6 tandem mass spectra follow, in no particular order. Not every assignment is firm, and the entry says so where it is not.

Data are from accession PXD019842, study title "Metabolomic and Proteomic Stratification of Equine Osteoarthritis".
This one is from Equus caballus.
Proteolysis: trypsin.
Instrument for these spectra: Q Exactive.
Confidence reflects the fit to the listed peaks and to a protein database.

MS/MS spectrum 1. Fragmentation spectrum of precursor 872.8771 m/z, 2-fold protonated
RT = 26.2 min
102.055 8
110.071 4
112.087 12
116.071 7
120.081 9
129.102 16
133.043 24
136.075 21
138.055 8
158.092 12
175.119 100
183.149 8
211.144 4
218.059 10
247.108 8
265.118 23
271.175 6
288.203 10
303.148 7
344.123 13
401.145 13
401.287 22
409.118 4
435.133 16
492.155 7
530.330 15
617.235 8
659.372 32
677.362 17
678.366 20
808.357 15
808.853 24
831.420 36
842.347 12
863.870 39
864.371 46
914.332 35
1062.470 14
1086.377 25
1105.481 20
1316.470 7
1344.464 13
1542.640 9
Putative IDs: {"EYC(cam)GIPGDGDEELLR, carrying a sodium ion in place of a proton (+21.982 Da) at an undetermined site": "40%"}
Assigned peaks:
y1 175.119
y2 288.203
y3 401.287
y4 530.330
y5 659.372
y7 831.420
b8 914.332
b10 1086.377
b12 1344.464
y1-17 158.092
y2-17 271.175
a12 1316.470
parent-18^2 863.870
parent-17^2 864.371
internal-IP-28 183.149
internal-IP 211.144
internal-C(cam)G 218.059
imm E 102.055
imm R-17 112.087
imm C(cam) 133.043
imm Y 136.075

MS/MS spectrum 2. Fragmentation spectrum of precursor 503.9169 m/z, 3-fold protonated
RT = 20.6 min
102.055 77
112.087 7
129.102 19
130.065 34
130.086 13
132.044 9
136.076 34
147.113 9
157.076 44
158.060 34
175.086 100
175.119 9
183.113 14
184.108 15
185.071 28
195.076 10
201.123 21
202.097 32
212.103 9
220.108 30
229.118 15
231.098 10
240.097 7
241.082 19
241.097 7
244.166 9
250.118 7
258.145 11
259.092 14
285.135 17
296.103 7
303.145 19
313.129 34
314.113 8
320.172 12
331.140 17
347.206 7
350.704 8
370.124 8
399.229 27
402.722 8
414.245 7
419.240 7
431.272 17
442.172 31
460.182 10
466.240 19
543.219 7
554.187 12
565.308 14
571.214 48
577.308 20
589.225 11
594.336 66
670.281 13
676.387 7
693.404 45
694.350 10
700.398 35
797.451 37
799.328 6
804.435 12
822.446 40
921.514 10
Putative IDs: {"QW(ox)EEVEVYRQK": "60%", "W(ox)QEEVEVYRQK": "15%"}
Two adjacent residues could be the other way round.
Assigned peaks (first sequence):
y1 147.113
y3 431.272
y4 594.336
y5 693.404
y5^2 347.206
y6 822.446
y7 921.514
b2 331.140
b3 460.182
b4 589.225
y1-18 129.102
y1-17 130.086
y2-17 258.145
y3-17 414.245
y4-17 577.308
y6-18 804.435
y6-18^2 402.722
b2-18 313.129
b2-17 314.113
b3-18 442.172
b4-18 571.214
b5-18 670.281
b6-18 799.328
a2 303.145
internal-VYR 419.240
imm E 102.055
imm R-17 112.087
imm Y 136.076

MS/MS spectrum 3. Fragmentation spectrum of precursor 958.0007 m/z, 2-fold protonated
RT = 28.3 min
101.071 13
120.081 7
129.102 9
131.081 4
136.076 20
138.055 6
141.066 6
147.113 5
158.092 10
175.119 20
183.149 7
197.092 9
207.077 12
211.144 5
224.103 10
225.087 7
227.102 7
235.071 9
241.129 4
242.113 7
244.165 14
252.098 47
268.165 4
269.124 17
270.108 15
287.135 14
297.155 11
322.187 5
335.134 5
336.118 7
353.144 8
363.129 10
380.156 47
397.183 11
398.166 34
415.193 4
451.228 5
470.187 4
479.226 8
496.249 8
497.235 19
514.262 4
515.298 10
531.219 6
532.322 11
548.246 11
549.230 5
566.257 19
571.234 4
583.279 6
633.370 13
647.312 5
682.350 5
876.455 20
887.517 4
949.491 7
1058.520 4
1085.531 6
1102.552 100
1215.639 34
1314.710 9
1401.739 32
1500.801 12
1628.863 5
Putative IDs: {"(cam)-QTQVSVLPEGGETPLFR": "55%"}
Assigned peaks:
y1 175.119
y2 322.187
y4 532.322
y5 633.370
y8 876.455
y10 1102.552
y11 1215.639
y12 1314.710
y13 1401.739
y14 1500.801
y15 1628.863
b2 287.135
b3 415.193
b4 514.262
y4-17 515.298
y10-17 1085.531
b2-18 269.124
b2-17 270.108
b3-18 397.183
b3-17 398.166
b4-18 496.249
b4-17 497.235
b5-18 583.279
b6-18 682.350
a1 158.092
parent-17^2 949.491
internal-LP-28 183.149
internal-LP 211.144
internal-PE 227.102
internal-PEGGE 470.187
internal-PEGGET 571.234
imm Q 101.071
imm F 120.081

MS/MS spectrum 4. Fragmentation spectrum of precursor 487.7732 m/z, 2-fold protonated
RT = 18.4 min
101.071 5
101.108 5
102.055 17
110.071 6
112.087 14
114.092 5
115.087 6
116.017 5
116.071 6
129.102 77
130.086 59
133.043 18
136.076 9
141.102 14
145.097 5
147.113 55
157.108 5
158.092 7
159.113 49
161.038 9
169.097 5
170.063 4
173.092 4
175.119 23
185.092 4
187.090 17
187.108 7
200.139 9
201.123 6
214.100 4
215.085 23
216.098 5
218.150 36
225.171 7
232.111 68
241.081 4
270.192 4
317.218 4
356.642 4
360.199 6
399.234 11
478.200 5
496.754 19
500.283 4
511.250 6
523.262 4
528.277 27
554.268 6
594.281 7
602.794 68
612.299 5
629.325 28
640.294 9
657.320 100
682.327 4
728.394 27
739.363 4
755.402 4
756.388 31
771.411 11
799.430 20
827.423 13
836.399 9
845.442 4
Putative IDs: {"RIEEEVAK with an M+1 precursor": "99%"}
Assigned peaks:
y1 147.113
y2 218.150
y3 317.218
b2 270.192
b3 399.234
b4 528.277
b5 657.320
b6 756.388
b7 827.423
y1-18 129.102
y1-17 130.086
y2-18 200.139
y2-17 201.123
b4-17 511.250
b5-17 640.294
b6-17 739.363
a4 500.283
a5 629.325
a6 728.394
a7 799.430
imm K 101.108
imm E 102.055
imm R-17 112.087

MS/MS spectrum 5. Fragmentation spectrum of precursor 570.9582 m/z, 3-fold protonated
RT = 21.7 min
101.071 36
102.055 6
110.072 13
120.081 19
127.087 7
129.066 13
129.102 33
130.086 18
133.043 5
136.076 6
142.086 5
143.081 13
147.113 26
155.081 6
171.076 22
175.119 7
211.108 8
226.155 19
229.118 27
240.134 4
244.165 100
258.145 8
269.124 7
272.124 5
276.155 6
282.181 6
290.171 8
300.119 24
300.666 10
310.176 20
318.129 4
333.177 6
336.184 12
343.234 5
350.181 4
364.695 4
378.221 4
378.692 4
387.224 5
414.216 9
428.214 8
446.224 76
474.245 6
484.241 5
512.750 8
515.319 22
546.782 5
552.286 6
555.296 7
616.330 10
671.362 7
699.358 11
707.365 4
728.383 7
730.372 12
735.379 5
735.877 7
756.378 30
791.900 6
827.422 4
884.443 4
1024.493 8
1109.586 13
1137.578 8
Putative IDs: {"GAP(ox)GFRGPAGPNGLP(ox)GEK": "75%"}
Assigned peaks:
y1 147.113
y2 276.155
y3 333.177
y4 446.224
y6 616.330
y7 730.372
y15^2 735.379
y16^2 791.900
b2 129.066
b8 756.378
b8^2 378.692
b9 827.422
b9^2 414.216
b10 884.443
y1-18 129.102
y1-17 130.086
y2-18 258.145
y4-18 428.214
a2 101.071
a8 728.383
internal-GPN 269.124
internal-P(ox)GE 300.119
internal-P(ox)GFR 474.245
imm E 102.055
imm F 120.081
y15^2 isotope 735.877

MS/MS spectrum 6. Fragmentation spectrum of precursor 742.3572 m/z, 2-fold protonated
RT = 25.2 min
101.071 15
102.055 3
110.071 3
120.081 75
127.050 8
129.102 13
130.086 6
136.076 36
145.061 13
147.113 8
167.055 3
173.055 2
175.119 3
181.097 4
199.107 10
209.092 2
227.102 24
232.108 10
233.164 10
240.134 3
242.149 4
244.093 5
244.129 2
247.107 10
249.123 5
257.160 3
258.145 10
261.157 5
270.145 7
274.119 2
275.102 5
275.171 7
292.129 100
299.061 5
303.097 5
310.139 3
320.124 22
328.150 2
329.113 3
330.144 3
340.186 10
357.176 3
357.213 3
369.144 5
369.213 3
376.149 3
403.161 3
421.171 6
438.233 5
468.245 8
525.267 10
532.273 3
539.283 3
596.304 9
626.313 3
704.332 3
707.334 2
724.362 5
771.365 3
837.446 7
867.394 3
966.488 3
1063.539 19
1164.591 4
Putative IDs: {"(cam)-DFTPELQASYQK": "75%", "D(cam)FTPELQASYQK": "15%"}
These differ only in where the modification sits.
Assigned peaks (first sequence):
y1 147.113
y2 275.171
y3 438.233
y4 525.267
y5 596.304
y6 724.362
y7 837.446
y8 966.488
y9 1063.539
y9^2 532.273
y10 1164.591
b1 173.055
b2 320.124
b3 421.171
y1-18 129.102
y1-17 130.086
y2-18 257.160
y2-17 258.145
y6-17 707.334
b3-18 403.161
a1 145.061
a2 292.129
internal-TP-18 181.097
internal-TP 199.107
internal-PE-18 209.092
internal-PE 227.102
internal-LQ 242.149
internal-FT 249.123
internal-TPE-18 310.139
internal-TPE 328.150
internal-PEL 340.186
internal-PELQ 468.245
internal-PELQA 539.283
internal-PELQAS 626.313
imm Q 101.071
imm E 102.055
imm F 120.081
imm Y 136.076